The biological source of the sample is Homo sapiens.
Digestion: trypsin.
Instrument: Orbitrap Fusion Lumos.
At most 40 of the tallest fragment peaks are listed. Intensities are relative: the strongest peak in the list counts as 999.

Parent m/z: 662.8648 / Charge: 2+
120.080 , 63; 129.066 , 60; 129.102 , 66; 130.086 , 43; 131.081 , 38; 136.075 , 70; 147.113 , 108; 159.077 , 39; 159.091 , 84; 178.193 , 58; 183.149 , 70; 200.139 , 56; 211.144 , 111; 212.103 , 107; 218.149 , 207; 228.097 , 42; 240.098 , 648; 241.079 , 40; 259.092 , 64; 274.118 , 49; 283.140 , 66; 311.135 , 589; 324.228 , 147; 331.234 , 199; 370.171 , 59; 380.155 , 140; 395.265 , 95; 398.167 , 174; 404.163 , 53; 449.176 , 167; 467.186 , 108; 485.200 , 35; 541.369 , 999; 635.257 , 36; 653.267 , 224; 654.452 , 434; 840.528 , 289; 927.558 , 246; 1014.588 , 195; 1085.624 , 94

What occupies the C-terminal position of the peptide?
It is lysine (K).

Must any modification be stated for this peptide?
Yes. Mods: cyclisation to pyroglutamate on the N-terminus.

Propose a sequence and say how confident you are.
[Gln->pyro-Glu]-QQASSWLPLLAK
Estimated confidence: secure, 99%
Alternatives: none in contention

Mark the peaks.
mz,ion
129.10,y1-H2O
130.09,y1-NH3
131.08,AS-CO internal
147.11,y1
159.08,AS internal
159.09,imm. W
183.15,LP-CO internal
200.14,y2-H2O
211.14,LP internal
212.10,a2
218.15,y2
240.10,b2
274.12,SW internal
283.14,a3
311.14,b3
324.23,LPL internal
331.23,y3
370.17,a4
380.16,b4-H2O
395.27,PLLA internal
398.17,b4
467.19,b5-H2O
485.20,b5
541.37,y5
653.27,b6-H2O
654.45,y6
840.53,y7
927.56,y8
1014.59,y9
1085.62,y10

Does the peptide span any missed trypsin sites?
It has none.

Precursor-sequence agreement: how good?
Calculation gives m/z 662.8666, hence an error of -2.7 ppm.

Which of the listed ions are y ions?
y1, y2, y3, y5, y6, y7, y8, y9 and y10.